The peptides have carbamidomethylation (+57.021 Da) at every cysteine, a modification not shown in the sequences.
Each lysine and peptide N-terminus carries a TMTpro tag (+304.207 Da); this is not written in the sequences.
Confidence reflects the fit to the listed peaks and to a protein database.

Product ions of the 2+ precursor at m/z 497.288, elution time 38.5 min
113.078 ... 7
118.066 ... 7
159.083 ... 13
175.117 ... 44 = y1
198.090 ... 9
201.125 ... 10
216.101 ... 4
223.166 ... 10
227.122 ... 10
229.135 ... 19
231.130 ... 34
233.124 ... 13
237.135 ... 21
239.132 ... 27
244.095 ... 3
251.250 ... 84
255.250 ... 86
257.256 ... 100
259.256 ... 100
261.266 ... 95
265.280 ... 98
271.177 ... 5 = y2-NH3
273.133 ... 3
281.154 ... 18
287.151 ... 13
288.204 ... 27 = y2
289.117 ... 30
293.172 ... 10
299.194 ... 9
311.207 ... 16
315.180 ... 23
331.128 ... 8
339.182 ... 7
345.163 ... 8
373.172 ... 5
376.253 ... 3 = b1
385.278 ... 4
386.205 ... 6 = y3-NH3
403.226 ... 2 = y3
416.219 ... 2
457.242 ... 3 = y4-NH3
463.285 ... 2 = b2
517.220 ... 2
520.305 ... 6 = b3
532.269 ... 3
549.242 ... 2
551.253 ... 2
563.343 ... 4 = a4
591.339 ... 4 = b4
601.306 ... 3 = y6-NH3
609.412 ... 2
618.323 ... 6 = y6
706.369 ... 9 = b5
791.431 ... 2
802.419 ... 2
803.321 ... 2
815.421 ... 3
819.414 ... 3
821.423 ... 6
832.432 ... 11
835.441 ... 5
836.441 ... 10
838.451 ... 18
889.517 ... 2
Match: ASGADLR 90%
PTMs: only the fixed ones | Molecular formula: C35[13C]7H73N11[15N]2O14 | Calculated mass: 992.5575 Da | Bonds covered: 6 of 6 | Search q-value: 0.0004 | Observed mass: 992.561 Da

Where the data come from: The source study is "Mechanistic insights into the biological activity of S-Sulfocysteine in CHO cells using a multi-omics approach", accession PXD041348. Organism: Cricetulus griseus. The sample: run type: fraction series; strain: CHO-K1 GS; material: cells; extract: tryptic peptides, high pH reversed-phase fraction; fraction: fraction 1. Digestion was done with trypsin. Instrument | timsTOF Pro.